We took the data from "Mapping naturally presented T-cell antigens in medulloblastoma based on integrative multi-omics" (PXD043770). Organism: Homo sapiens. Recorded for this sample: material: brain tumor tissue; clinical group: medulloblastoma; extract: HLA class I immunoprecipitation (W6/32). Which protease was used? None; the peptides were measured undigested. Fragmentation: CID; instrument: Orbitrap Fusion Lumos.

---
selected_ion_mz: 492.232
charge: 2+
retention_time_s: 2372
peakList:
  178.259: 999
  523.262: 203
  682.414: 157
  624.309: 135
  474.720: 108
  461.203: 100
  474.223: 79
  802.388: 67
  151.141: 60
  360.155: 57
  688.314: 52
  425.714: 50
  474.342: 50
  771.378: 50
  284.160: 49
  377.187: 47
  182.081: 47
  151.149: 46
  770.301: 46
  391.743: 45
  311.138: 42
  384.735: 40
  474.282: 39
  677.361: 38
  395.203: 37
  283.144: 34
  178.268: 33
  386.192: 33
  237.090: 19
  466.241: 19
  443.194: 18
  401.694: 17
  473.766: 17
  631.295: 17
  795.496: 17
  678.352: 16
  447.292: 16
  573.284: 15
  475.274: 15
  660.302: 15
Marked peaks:
ion	m/z
y1 +Y	182.081
y3 +GR	395.203
y4 +A	466.241
y5 +G	523.262
y6 +T	624.309
y7 +F	771.378
y7^2	386.192
b3 +DPF	360.155
b4 +T	461.203
b8	802.388
b8^2	401.694
y7-18^2	377.187
y8-18^2	425.714
b4-18	443.194
Candidates: {"DPFTGAGRY": "almost certain, 99%"}
Elemental formula: C44H62N12O14 | Theoretical neutral mass: 982.4508 Da | Backbone bonds with an ion: 6 of 8 | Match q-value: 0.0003 | Source protein: Phospholipase A-2-activating protein (PLAA, Q9Y263) | Residues: 492-500 | Organism: Homo sapiens | Order not shown by the fragments: D1-P2, G7-R8